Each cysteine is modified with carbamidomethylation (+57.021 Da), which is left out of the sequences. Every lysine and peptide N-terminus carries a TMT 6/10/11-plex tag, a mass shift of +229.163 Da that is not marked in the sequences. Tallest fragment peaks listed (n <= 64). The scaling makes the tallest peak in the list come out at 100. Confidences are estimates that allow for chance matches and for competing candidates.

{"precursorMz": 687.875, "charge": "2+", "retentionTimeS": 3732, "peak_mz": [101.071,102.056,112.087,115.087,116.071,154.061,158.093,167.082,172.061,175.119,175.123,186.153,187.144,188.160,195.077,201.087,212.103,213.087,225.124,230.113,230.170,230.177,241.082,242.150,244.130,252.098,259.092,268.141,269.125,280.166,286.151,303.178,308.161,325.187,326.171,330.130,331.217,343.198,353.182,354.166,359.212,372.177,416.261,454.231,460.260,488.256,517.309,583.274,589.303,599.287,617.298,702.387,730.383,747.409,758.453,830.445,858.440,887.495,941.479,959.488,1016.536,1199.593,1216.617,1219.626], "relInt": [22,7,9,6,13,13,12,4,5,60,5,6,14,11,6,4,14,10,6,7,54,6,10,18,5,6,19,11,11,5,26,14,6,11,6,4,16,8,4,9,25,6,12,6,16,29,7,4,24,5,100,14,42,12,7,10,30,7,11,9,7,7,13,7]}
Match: EEELQTIQR
P(correct): 0.99
Molecular formula: C55[13C]4H100N15[15N]O21; Bonds covered: 8 of 8; Protein: Zinc-finger protein at 72D, isoform B (Zn72D, Q86BI3); Species: Drosophila melanogaster; Neutral mass: 1373.735 Da
Matched peaks: 101.071 imm Q, 102.056 imm E, 112.087 imm R-NH3, 158.093 y1-NH3, 175.119 y1, 212.103 internal QT-H2O, 230.113 internal QT, 230.170 tag ion, 241.082 internal EE-H2O, 242.150 internal LQ, 259.092 internal EE, 286.151 y2-NH3, 303.178 y2, 325.187 internal LQT-H2O, 331.217 a1, 343.198 internal LQT, 354.166 internal EEL-H2O, 359.212 b1, 372.177 internal EEL, 416.261 y3, 460.260 a2, 488.256 b2, 517.309 y4, 589.303 a3, 599.287 b3-H2O, 617.298 b3, 702.387 a4, 730.383 b4, 758.453 y6, 830.445 a5, 858.440 b5, 887.495 y7, 941.479 b6-H2O, 959.488 b6, 1016.536 y8

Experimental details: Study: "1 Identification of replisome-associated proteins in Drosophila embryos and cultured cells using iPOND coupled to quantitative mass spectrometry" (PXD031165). Organism(s): Drosophila melanogaster. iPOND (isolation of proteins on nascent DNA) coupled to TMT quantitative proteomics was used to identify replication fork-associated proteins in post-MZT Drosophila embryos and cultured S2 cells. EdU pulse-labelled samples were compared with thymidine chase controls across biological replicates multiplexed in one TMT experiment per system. Experimental condition: material: whole embryos; time: 3-5 h after egg laying (post-MZT); extract: iPOND streptavidin pull-down of EdU-labelled nascent chromatin; multiplexed conditions: EdU pulse and thymidine chase replicates. Proteins were subjected to digestion with trypsin. Fragmentation = HCD.